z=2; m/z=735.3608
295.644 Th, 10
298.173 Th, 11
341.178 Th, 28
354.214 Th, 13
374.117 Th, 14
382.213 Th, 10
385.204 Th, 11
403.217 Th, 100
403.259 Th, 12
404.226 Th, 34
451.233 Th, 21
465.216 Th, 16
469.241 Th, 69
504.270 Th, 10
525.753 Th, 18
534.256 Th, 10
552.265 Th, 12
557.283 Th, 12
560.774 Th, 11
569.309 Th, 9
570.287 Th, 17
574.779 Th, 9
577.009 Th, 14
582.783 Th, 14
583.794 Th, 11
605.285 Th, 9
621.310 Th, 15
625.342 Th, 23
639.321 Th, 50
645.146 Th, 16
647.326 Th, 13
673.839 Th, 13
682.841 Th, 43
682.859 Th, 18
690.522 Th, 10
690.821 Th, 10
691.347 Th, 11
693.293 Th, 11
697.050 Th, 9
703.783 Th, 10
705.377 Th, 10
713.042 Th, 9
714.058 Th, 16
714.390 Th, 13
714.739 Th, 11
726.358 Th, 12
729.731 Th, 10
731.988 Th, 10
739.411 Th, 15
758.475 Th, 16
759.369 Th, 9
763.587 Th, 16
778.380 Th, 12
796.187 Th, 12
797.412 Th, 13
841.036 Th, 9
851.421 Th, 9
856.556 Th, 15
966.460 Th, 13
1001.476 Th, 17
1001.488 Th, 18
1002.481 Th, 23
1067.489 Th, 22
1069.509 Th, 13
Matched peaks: 403.22 -> y4, 504.27 -> y5 +T, 1001.48 -> y10, 341.18 -> b3 +PDK, 469.24 -> b4 +Q, 778.38 -> b7 +PPD, 966.46 -> b9 +TS, 1067.49 -> b10 +T, 534.26 -> b10^2, 582.78 -> b11^2 +P, 639.32 -> b12^2 +L, 682.84 -> b13^2 +S, 385.20 -> y4-H2O, 451.23 -> b4-H2O, 673.84 -> b13-H2O^2, 726.36 -> p-H2O^2, 354.21 -> int KQP
Peptide matches:
1. PDKQPPDTSTPLSS 0.99
Calculated mass: 1468.7046 Da | Error: +1.7 ppm | Intensity explained: 42% | Backbone bonds with an ion: 8 of 13 | From protein: Distal membrane-arm assembly complex protein 2 (Dmac2, Q9D7K5) | Residues: 245-258 | Organism: Mus musculus | Measured neutral mass: 1468.707 Da

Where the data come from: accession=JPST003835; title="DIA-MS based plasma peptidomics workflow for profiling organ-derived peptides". The biological source of the sample is Mus musculus. The sample: material: cerebellum; extract: endogenous peptide extract. Peptides analyzed as is, no protease digest. The spectra were recorded on timsTOF HT.